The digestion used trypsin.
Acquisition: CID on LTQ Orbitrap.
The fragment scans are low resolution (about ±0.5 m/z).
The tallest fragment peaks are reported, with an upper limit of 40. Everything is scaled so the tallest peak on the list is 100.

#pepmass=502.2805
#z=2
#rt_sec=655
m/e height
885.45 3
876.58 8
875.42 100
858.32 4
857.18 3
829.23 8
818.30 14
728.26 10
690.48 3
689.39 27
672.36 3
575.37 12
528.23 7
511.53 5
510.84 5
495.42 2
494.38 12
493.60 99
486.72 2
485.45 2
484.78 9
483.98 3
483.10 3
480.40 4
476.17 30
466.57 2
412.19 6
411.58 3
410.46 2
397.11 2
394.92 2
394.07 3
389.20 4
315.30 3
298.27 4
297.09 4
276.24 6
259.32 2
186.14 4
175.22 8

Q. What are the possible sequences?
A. {"KGENVSITR": "99%"}

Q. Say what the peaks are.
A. 175.22 is y1, 186.14 is b2, 276.24 is y2, 297.09 is b3-H2O, 315.30 is b3, 389.20 is y3, 412.19 is b4-NH3, 476.17 is y4, 493.60 is prec-H2O 2+, 528.23 is b5, 575.37 is y5, 672.36 is y6-NH3, 689.39 is y6, 690.48 is y6 M+1, 728.26 is b7, 818.30 is y7, 829.23 is b8, 858.32 is y8-NH3, 875.42 is y8, 876.58 is y8 M+1

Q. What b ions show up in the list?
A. b2, b3, b5, b7 and b8.